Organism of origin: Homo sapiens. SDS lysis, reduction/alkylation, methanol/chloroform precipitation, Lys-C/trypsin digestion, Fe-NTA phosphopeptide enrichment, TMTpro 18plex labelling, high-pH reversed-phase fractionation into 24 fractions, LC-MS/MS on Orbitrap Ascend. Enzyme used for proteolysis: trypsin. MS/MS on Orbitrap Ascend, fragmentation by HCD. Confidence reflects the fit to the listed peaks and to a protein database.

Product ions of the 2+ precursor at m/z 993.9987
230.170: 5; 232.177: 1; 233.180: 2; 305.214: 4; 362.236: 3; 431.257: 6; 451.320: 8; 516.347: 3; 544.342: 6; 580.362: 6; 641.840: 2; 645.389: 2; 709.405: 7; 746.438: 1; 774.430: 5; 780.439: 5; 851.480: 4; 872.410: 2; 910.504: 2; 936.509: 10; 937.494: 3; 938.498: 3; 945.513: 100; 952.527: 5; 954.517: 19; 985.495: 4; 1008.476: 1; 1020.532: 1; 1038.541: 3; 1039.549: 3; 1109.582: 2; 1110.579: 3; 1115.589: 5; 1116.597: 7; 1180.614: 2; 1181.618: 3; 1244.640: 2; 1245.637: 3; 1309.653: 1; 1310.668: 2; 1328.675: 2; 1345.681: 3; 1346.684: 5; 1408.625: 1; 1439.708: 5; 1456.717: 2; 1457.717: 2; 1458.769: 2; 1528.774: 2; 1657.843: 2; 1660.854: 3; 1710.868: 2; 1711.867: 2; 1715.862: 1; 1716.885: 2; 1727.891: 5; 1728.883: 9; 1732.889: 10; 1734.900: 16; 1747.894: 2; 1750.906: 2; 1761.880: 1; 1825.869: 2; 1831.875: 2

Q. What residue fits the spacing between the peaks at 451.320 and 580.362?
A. For a gap of 129.042, the match is glutamate (E), with residue mass 129.043.

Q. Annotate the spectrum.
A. 305.214 = whole tag | 362.236 = b(1) | 431.257 = b(2)-H3PO4 | 451.320 = y(1) | 544.342 = b(3)-H3PO4 | 580.362 = y(2) | 645.389 = b(4)-H3PO4 | 709.405 = y(3) | 774.430 = b(5)-H3PO4 | 780.439 = y(4) | 851.480 = y(5) | 872.410 = b(5) | 937.494 = b(6)-H3PO4 | 938.498 = b(6)-H3PO4 M+1 | 952.527 = y(6) | 985.495 = p-NH3++ | 1038.541 = b(7)-H3PO4 | 1039.549 = b(7)-H3PO4 M+1 | 1109.582 = b(8)-H3PO4 | 1115.589 = y(7) | 1180.614 = b(9)-H3PO4 | 1244.640 = y(8) | 1309.653 = b(10)-H3PO4 | 1345.681 = y(9) | 1458.769 = y(10)

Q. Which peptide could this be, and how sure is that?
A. [+304.2071]-GS[+79.9663]ITEYTAAEEK[+304.2071]
Posterior probability: 0.99

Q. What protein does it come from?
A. BCL2/adenovirus E1B 19 kDa protein-interacting protein 2 (BNIP2, Q12982), residues 113 to 124.

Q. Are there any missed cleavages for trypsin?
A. Missed sites: 0.

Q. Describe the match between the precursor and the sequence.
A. theoretical_mz=993.9995; error=-0.8 ppm.

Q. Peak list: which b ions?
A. b1 and b5.